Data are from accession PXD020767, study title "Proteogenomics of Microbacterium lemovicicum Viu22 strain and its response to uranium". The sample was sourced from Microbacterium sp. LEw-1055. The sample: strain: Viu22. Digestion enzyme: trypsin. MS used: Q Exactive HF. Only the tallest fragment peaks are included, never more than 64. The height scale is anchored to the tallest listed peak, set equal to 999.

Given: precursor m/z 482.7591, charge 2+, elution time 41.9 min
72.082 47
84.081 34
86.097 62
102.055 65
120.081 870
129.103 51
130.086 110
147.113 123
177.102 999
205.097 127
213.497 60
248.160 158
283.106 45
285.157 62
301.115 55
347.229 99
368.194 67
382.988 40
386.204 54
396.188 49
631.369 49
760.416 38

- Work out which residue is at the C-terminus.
  Lysine, i.e. K.

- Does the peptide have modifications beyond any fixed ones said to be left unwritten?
  Modifications to report: none.

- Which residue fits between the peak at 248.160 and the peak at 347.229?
  Difference 99.069, in line with valine (V) (residue mass 99.068).

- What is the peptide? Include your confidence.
  GFEGNIVTK (confident, 99%)

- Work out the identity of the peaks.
  72.082 (immonium V); 84.081 (immonium K-NH3); 86.097 (immonium L/I); 102.055 (immonium E); 120.081 (immonium F); 129.103 (y1-H2O); 130.086 (y1-NH3); 147.113 (y1); 177.102 (a2); 205.097 (b2); 248.160 (y2); 283.106 (EGN-H2O internal); 285.157 (GNI internal); 301.115 (EGN internal); 347.229 (y3); 760.416 (y7)